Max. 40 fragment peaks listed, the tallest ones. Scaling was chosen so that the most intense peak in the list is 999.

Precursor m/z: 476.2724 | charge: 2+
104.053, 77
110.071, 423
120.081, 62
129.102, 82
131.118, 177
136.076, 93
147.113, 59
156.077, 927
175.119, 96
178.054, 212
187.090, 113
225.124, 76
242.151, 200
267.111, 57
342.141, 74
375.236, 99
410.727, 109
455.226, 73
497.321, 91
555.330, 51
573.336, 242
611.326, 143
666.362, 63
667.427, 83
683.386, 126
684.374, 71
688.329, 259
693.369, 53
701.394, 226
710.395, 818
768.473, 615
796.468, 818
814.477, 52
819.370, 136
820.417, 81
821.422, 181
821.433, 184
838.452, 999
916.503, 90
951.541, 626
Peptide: IQVRLGEH
Chance of being right: 0.85
Alternatives: LQVRLGEH (0.10)
Molecular formula: C41H70N14O12 | Calculated monoisotopic mass: 950.5298 Da | Error: +0.5 ppm | Intensity explained: 71% | Cleavages seen: 7 of 7 | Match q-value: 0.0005 | Precursor neutral mass: 950.530 Da | Termini: one end was not made by the enzyme
Fragment annotation (best match): 110.071 Imm-H, 156.077 y1, 225.124 b2-NH3, 242.151 b2, 267.111 y2-H2O, 342.141 y3, 410.727 y7-H2O++, 455.226 y4, 497.321 b4, 611.326 y5, 667.427 b6, 693.369 y6-NH3, 710.395 y6, 768.473 a7, 796.468 b7, 821.422 y7-NH3, 838.452 y7, 951.541 precursor

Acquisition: The sample was sourced from Mus musculus. Sample conditions: strain: EGFP-SSC cell line; material: spermatogonial stem cell lysate; treatment: H3S10ph peptide bait; time: 48 h differentiation co-culture; extract: biotin-streptavidin peptide pull-down, on-bead digest. Enzyme used for proteolysis: trypsin. Mass spectrometer: Orbitrap Fusion Lumos. Multiply charged fragments may be listed at their singly charged m/z, since the data were charge-deconvoluted.